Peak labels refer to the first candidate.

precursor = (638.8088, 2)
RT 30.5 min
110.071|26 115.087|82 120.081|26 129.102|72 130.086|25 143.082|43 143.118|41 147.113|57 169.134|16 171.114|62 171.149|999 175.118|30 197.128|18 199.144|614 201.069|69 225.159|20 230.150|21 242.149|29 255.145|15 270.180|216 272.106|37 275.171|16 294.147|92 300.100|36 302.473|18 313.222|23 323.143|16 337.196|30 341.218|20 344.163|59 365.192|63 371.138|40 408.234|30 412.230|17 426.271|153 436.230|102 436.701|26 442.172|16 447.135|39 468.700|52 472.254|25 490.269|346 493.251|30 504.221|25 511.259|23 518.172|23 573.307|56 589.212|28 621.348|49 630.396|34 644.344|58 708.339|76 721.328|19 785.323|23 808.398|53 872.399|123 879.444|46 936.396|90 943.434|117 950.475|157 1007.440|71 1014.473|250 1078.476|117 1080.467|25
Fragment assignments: 147.113 y1+ +K | 294.147 y2+ +M[+15.9949] | 490.269 y4+ +PV | 708.339 y6+ +AM[+15.9949] | 936.396 y7+ +C[+125.0477] | 468.700 y7++ | 1007.440 y8+ +A | 504.221 y8++ | 1078.476 y9+ +A | 199.144 b2+ +VV | 270.180 b3+ +A | 341.218 b4+ +A | 129.102 y1-H2O+ | 130.086 y1-NH3+ | 230.150 y2-CH4SO+ | 426.271 y4-CH4SO+ | 472.254 y4-H2O+ | 573.307 y5-CH4SO+ | 644.344 y6-CH4SO+ | 872.399 y7-CH4SO+ | 436.701 y7-CH4SO++ | 943.434 y8-CH4SO+ | 1014.473 y9-CH4SO+ | 171.149 a2+ | 313.222 a4+ | 115.087 internal AA-CO | 143.082 internal AA | 143.118 internal VA-CO | 169.134 internal PV-CO | 171.114 internal VA | 197.128 internal PV | 242.149 internal VAA | 272.106 internal AC[+125.0477]-CO | 300.100 internal AC[+125.0477] | 344.163 internal M[+15.9949]PV | 371.138 internal AAC[+125.0477] | 442.172 internal AAC[+125.0477]A | 447.135 internal C[+125.0477]AM[+15.9949] | 518.172 internal AC[+125.0477]AM[+15.9949]
Rank 1: VVAAC[+125.0477]AM[+15.9949]PVM[+15.9949]K
Match confidence: very high
Mods: N-ethylmaleimide on C5, oxidation on M7 and oxidation on M10 | Formula: C54H93N13O16S3 | Calculated monoisotopic mass: 1275.6025 Da | Mass error: +0.4 ppm | Explained intensity: 82% | Bonds covered: 7 of 10 | Observed mass: 1275.603 Da | Order not shown by the fragments: A6-M7, P8-V9

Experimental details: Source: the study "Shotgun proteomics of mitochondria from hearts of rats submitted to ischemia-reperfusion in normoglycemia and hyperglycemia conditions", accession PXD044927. Sample species: Rattus norvegicus. Recorded for this sample: material: cardiac mitochondria; treatment: ex vivo ischemia-reperfusion; medium: hyperglycemic Krebs-Henseleit buffer. Digestion protease: trypsin. Instrument = Q Exactive HF.